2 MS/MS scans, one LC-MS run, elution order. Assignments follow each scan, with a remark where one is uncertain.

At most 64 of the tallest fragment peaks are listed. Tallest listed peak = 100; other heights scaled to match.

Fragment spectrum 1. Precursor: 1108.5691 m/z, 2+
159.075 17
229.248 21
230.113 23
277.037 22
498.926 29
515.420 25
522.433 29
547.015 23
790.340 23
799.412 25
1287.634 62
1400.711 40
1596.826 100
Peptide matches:
1) SAAIYNPVIYIM[Carbamidomethyl]MNKQFR, 15%
2) SAAIYNPVIYIMM[Carbamidomethyl]NKQFR, 10%
3) SAAIYNPVIYIMMNK[Carbamidomethyl]QFR, 10%
Peak assignments, taking the likeliest candidate:
- b2, 159.075
- b3, 230.113
- y9, 1287.634
- y10, 1400.711
- y12, 1596.826

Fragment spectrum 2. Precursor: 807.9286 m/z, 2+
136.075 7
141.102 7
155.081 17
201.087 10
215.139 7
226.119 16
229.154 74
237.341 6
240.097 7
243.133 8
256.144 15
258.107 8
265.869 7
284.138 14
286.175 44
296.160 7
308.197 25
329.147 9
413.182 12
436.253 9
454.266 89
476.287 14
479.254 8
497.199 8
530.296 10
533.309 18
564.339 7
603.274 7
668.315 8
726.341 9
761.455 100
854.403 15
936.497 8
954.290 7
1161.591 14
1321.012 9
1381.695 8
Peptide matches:
1) ELAEQPWPPLPAGPL, 90%
Formula: C77H115N17O21
Theoretical neutral mass: 1613.8453 Da
Bond coverage: 5 of 14
Taxon: Homo sapiens
Cleavage: one end was not made by the enzyme
Peak assignments:
- internal GP, 155.081
- internal AE, 201.087
- a2, 215.139
- internal QP, 226.119
- y2, 229.154
- internal EQ-H2O, 240.097
- b2, 243.133
- internal PW-CO, 256.144
- internal EQ, 258.107
- internal PW, 284.138
- y3, 286.175
- b3-H2O, 296.160
- internal PPL, 308.197
- internal AEQ, 329.147
- internal PLPAG, 436.253
- y5, 454.266
- internal PPLPA, 476.287
- internal PPLPAG, 533.309
- y8, 761.455
- b7, 854.403
- b10, 1161.591

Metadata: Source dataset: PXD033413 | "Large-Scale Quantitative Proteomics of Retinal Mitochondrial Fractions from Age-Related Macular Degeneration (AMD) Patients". The sample comes from Homo sapiens. Sample details: material: retinal pigment epithelium, organelle-enriched fraction; clinical group: early AMD (Minnesota Grading System stage 2). The peptides come from proteins digested with trypsin. Acquired on Orbitrap Fusion Lumos.